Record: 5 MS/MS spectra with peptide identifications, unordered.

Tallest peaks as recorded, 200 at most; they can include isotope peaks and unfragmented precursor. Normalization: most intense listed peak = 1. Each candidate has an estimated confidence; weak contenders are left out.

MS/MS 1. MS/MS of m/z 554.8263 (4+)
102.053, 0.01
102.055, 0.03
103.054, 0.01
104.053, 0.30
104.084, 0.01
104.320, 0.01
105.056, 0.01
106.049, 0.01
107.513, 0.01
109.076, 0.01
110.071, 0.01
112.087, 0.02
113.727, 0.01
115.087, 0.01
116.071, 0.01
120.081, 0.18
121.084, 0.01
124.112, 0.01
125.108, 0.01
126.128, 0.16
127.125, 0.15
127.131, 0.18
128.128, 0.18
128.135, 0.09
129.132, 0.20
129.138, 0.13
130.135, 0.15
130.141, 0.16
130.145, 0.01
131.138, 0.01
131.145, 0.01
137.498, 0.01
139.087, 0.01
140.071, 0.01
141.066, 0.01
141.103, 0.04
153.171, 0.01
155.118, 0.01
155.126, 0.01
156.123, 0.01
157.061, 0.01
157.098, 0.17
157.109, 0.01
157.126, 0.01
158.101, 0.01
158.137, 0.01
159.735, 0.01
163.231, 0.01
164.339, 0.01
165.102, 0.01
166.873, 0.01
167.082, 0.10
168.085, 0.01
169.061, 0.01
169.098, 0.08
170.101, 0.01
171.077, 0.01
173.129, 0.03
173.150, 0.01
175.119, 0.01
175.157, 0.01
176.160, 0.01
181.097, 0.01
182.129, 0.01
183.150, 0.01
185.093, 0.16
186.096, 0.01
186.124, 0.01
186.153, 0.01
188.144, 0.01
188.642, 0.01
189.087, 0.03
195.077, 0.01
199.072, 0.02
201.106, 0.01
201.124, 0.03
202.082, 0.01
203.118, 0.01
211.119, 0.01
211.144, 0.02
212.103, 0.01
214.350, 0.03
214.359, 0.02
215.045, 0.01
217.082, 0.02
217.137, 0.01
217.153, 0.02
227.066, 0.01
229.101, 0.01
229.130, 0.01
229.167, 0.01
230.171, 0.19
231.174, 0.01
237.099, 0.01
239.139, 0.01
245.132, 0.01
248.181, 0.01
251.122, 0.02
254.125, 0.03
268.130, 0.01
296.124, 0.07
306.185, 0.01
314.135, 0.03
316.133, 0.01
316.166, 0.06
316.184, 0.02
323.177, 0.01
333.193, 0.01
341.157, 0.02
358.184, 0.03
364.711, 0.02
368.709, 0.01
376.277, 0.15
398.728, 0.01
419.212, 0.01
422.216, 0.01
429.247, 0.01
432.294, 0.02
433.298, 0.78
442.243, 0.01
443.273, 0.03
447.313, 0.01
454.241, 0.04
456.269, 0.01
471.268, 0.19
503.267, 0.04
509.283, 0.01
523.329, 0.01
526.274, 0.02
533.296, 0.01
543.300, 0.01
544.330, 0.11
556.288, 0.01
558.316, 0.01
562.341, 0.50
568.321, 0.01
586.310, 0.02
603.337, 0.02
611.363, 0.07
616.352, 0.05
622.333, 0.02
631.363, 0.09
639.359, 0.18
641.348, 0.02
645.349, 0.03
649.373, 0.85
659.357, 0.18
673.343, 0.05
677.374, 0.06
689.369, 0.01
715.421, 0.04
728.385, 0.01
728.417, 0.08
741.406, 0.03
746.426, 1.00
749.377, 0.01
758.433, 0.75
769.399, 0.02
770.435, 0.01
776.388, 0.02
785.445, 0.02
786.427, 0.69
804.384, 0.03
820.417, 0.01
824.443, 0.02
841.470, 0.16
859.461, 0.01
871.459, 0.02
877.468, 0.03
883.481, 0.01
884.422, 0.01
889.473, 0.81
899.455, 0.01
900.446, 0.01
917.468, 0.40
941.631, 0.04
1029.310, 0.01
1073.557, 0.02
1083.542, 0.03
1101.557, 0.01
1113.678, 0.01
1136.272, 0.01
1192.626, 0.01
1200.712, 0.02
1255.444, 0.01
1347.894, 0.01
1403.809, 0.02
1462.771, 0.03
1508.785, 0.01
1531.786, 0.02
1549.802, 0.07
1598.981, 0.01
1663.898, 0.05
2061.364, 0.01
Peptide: [TMT6plex]-DASLVVTTSGDHK[TMT6plex]AK[TMT6plex] (0.90)
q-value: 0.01
Identified fragments:
129.13,tag reporter
230.17,tag ion
127.13,tag reporter
128.13,tag reporter
126.13,tag reporter
130.14,tag reporter
376.28,y1
127.13,tag reporter
130.14,tag reporter
129.14,tag reporter
128.14,tag reporter
616.35,b4
715.42,b5
503.27,b3
941.63,y4
1200.71,y7
110.07,immonium H
1113.68,y6
231.17,tag ion 13C
131.14,tag reporter
447.31,y2
188.64,y1++
131.15,tag reporter
130.15,tag reporter

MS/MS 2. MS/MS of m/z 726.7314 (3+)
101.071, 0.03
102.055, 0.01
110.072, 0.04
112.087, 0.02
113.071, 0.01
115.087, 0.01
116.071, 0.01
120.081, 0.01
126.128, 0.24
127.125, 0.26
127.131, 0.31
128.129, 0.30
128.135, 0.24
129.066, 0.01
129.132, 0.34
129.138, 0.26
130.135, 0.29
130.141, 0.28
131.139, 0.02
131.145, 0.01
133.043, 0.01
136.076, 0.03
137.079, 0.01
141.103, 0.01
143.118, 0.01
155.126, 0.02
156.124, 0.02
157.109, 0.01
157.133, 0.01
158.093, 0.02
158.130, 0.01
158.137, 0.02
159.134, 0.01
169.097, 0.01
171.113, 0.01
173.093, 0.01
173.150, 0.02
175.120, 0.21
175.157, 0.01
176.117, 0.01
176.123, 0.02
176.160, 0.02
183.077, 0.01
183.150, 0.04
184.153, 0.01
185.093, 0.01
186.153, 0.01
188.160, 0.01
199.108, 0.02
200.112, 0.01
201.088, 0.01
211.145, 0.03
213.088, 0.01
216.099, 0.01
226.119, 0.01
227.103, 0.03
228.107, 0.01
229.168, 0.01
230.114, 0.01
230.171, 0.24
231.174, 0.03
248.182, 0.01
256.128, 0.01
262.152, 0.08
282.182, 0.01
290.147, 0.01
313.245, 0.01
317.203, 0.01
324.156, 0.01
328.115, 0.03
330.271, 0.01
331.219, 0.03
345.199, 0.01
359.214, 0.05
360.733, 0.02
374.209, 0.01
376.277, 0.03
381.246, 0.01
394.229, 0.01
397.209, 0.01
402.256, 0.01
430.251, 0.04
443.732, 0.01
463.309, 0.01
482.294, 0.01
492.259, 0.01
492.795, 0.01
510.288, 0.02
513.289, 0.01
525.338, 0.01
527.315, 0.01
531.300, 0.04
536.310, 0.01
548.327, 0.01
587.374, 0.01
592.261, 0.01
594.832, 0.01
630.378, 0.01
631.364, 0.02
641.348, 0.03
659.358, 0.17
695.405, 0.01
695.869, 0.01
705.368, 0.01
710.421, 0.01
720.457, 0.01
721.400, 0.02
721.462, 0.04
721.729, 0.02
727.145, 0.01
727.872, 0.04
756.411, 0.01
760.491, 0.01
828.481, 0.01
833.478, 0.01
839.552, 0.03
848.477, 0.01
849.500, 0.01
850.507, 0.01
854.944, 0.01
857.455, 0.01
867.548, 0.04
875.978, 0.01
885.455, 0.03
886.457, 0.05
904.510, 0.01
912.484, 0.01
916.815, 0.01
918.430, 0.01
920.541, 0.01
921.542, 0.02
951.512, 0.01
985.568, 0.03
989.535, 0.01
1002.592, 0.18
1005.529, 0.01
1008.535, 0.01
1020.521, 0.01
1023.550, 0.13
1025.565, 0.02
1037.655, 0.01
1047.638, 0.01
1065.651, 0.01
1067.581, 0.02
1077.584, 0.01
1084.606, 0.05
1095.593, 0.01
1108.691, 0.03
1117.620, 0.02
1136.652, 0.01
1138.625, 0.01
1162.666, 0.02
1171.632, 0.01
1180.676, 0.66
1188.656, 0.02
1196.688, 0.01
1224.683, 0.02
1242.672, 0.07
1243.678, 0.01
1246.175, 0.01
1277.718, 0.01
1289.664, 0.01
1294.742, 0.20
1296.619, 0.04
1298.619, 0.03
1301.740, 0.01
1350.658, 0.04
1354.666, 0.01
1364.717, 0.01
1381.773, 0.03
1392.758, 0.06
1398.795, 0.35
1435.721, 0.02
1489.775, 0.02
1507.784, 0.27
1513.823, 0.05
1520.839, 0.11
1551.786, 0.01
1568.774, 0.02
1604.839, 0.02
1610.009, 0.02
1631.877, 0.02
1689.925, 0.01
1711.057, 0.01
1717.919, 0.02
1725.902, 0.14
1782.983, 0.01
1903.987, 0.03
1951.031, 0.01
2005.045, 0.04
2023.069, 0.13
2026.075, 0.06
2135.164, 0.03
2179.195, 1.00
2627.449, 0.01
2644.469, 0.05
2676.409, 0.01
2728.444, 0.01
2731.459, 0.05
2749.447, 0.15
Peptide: [TMT6plex]-EATQPEPIYAESTK[TMT6plex]R (0.90)
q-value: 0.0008
Identified fragments:
129.13,tag reporter
127.13,tag reporter
128.13,tag reporter
130.14,tag reporter
130.14,tag reporter
127.13,tag reporter
129.14,tag reporter
230.17,tag ion
126.13,tag reporter
128.14,tag reporter
175.12,y1
659.36,b4
359.21,b1
531.30,b3
430.25,b2
641.35,b4-H2O
136.08,immonium Y
885.46,b6
231.17,tag ion 13C
101.07,immonium Q
331.22,a1
131.14,tag reporter
631.36,a4
360.73,y4++
176.12,y1 13C
112.09,immonium R-NH3
158.09,y1-NH3
102.06,immonium E
857.46,a6
131.15,tag reporter
756.41,b5
920.54,y6
157.11,y1-H2O
513.29,b3-H2O
402.26,a2
720.46,y4
1095.59,b8
1196.69,y8
137.08,immonium Y 13C
849.50,y5
1077.58,b8-H2O

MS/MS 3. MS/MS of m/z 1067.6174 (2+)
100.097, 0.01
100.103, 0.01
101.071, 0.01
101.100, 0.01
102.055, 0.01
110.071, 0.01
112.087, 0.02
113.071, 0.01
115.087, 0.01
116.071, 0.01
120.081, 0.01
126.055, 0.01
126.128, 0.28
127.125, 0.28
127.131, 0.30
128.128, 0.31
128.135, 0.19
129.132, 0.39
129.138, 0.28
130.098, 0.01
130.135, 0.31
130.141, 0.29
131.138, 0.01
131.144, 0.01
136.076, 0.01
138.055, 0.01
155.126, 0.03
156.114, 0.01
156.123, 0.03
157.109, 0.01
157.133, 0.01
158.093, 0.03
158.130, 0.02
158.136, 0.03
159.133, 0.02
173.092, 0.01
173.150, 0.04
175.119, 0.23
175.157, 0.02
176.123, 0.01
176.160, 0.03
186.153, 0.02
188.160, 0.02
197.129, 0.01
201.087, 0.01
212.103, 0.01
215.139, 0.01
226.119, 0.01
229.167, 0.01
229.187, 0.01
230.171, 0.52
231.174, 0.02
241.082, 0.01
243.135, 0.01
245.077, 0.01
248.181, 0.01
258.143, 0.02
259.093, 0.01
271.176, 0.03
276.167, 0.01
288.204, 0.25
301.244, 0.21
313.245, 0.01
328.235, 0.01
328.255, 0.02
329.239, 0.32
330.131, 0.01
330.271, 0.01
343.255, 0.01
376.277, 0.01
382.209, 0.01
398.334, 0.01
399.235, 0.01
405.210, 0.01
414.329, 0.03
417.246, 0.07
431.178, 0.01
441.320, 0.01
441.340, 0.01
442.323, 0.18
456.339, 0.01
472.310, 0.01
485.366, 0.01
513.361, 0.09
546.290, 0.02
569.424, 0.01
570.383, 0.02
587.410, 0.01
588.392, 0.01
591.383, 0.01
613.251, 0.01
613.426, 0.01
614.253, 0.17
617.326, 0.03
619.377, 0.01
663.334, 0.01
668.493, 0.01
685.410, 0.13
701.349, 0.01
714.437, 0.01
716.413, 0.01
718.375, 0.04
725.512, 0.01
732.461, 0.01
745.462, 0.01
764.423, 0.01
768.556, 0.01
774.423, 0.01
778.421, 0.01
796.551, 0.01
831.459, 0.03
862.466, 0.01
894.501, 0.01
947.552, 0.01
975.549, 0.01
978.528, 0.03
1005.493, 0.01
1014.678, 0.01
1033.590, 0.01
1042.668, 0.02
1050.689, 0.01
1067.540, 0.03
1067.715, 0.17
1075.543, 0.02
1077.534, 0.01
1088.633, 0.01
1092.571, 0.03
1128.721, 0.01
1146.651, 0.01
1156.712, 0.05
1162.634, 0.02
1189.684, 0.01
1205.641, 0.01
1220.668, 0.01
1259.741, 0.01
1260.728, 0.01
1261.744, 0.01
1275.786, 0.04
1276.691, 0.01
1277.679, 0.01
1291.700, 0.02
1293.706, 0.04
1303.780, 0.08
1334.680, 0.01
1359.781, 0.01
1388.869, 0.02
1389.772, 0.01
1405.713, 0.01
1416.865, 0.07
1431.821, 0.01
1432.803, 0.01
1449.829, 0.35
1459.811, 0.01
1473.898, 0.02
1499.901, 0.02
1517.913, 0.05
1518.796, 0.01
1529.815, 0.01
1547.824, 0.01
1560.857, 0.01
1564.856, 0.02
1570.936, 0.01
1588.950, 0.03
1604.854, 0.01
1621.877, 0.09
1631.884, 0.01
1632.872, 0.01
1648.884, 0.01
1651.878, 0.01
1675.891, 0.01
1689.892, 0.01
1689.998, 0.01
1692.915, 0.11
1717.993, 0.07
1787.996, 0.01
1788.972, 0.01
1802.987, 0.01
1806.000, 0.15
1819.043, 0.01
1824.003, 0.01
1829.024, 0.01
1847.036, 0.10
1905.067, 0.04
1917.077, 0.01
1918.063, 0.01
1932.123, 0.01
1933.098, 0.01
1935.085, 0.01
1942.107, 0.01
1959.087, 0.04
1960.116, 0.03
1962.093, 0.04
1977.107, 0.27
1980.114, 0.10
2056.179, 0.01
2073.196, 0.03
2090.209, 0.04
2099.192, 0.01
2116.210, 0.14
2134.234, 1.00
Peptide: [TMT6plex]-VLAGDK[TMT6plex]NFITAEELR (0.99)
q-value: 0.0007
Identified fragments:
2134.23,precursor
230.17,tag ion
129.13,tag reporter
1449.83,y10
329.24,b1
130.14,tag reporter
128.13,tag reporter
127.13,tag reporter
130.14,tag reporter
127.13,tag reporter
126.13,tag reporter
129.14,tag reporter
288.20,y2
175.12,y1
301.24,a1
128.14,tag reporter
442.32,b2
1806.00,y14
685.41,b5
1692.92,y13
1847.04,b13
1621.88,y12
513.36,b3
1303.78,b8
1717.99,b12
417.25,y3
1416.87,b9
1156.71,b7
1517.91,b10
718.38,y6
1275.79,a8
158.09,y1-NH3
1960.12,b14
1092.57,y9
617.33,y5
1588.95,b11
978.53,y8
414.33,a2
831.46,y7
271.18,y2-NH3
1388.87,a9
1564.86,y11
570.38,b4
231.17,tag ion 13C
1075.54,y9-NH3
546.29,y4
112.09,immonium R-NH3
1042.67,b6
1499.90,b10-H2O
1432.80,y10-NH3
485.37,a3
1570.94,b11-H2O
1819.04,a13
1675.89,y13-NH3
157.11,y1-H2O
732.46,int(K[TMT6plex]NFI)
399.24,y3-H2O
1788.97,y14-NH3
131.14,tag reporter
1690.00,a12
259.09,int(EE)
1128.72,a7
131.14,tag reporter
176.12,y1 13C
1829.02,b13-H2O
619.38,int(K[TMT6plex]NF)
330.13,int(AEE)
241.08,int(EE-H2O)
1604.85,y12-NH3
431.18,int(TAEE)
1932.12,a14
774.42,y11-NH3++
215.14,int(IT)
102.06,immonium E
716.41,y10-H2O++
472.31,int(K[TMT6plex]N)
1014.68,a6
1942.11,b14-H2O
243.14,int(EL)
197.13,int(IT-H2O)
173.09,int(TA)
201.09,int(AE)
1431.82,y10-H2O
120.08,immonium F
701.35,y6-NH3
1788.00,y14-H2O
1547.82,y11-NH3
894.50,y14-H2O++

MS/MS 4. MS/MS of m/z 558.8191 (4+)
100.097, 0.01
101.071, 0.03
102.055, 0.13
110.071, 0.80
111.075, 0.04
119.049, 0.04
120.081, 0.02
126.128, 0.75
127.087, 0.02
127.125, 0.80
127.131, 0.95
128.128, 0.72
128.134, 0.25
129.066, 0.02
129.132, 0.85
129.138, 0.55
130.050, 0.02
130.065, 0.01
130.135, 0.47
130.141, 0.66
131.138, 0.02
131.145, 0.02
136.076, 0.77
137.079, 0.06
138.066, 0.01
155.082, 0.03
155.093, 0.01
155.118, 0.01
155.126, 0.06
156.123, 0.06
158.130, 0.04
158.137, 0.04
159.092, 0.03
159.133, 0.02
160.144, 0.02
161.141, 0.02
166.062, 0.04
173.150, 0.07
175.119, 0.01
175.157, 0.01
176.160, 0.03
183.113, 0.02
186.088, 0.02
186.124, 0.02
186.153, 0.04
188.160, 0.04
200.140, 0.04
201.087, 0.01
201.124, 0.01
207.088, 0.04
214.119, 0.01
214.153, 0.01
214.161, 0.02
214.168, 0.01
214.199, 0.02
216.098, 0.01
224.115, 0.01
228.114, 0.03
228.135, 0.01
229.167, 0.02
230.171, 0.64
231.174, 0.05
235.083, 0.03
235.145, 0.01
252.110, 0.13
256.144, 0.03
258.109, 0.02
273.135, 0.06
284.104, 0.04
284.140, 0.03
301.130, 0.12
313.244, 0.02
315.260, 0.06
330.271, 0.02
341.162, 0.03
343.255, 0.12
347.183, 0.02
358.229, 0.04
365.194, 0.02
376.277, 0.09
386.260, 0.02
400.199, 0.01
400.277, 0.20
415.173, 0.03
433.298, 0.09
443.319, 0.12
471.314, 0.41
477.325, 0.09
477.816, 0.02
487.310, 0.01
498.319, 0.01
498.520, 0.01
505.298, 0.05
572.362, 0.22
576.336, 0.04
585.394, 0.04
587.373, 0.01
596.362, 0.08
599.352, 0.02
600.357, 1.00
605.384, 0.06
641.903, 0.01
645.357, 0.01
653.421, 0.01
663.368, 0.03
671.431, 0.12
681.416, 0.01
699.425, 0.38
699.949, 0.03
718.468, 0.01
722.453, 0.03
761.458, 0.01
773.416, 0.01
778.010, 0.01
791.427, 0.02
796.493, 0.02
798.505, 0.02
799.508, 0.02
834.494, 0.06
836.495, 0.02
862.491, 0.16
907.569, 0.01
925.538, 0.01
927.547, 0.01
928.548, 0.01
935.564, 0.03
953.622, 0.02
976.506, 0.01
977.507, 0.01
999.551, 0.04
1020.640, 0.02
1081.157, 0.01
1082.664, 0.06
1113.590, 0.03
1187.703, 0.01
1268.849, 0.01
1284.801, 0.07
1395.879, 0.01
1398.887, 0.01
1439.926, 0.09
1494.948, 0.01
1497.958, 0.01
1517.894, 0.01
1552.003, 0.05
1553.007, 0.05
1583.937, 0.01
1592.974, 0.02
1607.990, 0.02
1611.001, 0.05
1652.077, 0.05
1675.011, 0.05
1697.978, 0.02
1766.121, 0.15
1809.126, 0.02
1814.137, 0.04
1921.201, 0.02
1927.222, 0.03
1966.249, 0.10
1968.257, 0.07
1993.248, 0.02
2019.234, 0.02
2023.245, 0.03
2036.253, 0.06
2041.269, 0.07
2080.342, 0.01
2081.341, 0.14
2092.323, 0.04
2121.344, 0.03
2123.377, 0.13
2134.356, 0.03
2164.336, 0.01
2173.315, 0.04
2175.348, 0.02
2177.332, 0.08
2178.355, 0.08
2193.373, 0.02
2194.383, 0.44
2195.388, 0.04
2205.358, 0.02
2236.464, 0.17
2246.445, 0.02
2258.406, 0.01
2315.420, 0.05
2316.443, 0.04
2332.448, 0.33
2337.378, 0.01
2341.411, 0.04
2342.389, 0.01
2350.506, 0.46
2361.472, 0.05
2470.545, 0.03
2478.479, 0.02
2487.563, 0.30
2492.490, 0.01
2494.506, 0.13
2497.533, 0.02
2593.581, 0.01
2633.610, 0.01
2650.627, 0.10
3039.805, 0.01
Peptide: [TMT6plex]-QFASQANVVGPWIQTK[TMT6plex] (0.90)
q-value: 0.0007
Identified fragments:
127.13,tag reporter
129.13,tag reporter
127.13,tag reporter
126.13,tag reporter
128.13,tag reporter
130.14,tag reporter
230.17,tag ion
129.14,tag reporter
130.14,tag reporter
128.13,tag reporter
376.28,y1
477.33,y2
605.38,y3
231.17,tag ion 13C
505.30,b2
576.34,b3
358.23,b1
159.09,immonium W
663.37,b4
101.07,immonium Q
131.15,tag reporter
120.08,immonium F
791.43,b5
131.14,tag reporter
645.36,b4-H2O
718.47,y4
773.42,b5-H2O
587.37,y3-H2O
976.51,b7

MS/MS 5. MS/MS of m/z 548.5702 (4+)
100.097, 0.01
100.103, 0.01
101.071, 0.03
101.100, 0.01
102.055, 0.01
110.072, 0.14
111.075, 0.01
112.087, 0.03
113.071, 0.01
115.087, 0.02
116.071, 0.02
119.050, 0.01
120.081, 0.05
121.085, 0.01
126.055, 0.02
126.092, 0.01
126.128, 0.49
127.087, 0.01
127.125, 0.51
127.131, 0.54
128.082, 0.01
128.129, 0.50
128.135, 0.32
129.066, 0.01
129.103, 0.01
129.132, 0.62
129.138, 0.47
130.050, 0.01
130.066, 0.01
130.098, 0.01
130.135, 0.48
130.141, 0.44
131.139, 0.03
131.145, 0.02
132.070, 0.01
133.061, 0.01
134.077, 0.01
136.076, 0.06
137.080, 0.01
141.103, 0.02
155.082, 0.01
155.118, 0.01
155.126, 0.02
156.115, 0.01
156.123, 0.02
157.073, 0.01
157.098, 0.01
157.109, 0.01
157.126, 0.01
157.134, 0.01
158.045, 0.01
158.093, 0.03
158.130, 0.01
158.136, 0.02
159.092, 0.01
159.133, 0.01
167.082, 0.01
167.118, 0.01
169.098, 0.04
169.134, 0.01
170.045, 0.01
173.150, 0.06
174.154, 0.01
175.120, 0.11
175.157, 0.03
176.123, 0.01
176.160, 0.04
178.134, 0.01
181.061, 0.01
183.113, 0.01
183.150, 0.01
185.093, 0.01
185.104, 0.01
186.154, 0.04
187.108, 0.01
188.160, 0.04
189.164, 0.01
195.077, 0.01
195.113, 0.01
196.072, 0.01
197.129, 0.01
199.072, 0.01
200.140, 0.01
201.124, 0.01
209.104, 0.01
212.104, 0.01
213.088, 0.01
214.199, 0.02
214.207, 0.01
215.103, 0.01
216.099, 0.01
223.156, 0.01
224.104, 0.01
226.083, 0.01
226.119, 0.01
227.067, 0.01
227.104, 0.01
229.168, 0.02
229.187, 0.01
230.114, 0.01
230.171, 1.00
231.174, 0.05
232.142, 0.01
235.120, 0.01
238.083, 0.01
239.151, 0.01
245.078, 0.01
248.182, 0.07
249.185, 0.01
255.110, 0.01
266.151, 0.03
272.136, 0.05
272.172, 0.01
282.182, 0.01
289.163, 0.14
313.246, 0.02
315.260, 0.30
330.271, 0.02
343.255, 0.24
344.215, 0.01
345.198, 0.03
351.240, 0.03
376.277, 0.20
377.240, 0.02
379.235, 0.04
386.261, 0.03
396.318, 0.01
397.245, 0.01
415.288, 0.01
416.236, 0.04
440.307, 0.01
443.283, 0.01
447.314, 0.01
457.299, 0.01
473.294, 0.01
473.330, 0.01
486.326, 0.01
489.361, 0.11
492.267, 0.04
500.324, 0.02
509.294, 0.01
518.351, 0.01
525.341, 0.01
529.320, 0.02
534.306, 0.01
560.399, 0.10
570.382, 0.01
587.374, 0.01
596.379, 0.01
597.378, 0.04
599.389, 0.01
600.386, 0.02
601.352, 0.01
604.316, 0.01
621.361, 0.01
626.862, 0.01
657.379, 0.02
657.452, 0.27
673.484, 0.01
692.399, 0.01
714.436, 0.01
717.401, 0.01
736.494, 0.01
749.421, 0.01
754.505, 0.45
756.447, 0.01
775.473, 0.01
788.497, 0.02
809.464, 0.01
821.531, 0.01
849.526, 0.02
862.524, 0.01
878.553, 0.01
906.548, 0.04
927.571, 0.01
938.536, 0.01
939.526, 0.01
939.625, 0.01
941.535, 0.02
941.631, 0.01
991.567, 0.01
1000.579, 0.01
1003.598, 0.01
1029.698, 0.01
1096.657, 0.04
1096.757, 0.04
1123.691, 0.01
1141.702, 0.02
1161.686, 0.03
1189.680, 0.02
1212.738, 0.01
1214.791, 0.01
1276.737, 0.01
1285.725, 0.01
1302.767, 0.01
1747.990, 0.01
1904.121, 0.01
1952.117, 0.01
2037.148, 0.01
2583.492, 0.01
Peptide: [TMT6plex]-FDK[TMT6plex]GPWLK[TMT6plex]QDNR (0.90)
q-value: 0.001
Identified fragments:
230.17,tag ion
129.13,tag reporter
127.13,tag reporter
127.13,tag reporter
128.13,tag reporter
126.13,tag reporter
130.14,tag reporter
129.14,tag reporter
130.14,tag reporter
128.14,tag reporter
289.16,y2
175.12,y1
231.17,tag ion 13C
120.08,immonium F
272.14,y2-NH3
906.55,b4
492.27,b2
131.14,tag reporter
1161.69,a6
158.09,y1-NH3
112.09,immonium R-NH3
101.07,immonium Q
1189.68,b6
131.15,tag reporter
849.53,b3
377.24,b1
159.09,immonium W
176.12,y1 13C
1003.60,b5
157.11,y1-H2O
878.55,a4
121.09,immonium F 13C
1302.77,b7
1285.73,y8
821.53,a3

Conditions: Species: Homo sapiens. Digestion: trypsin. Spectra from Q Exactive HF-X. Fragments with a clear isotope pattern were recalculated as singly charged ions.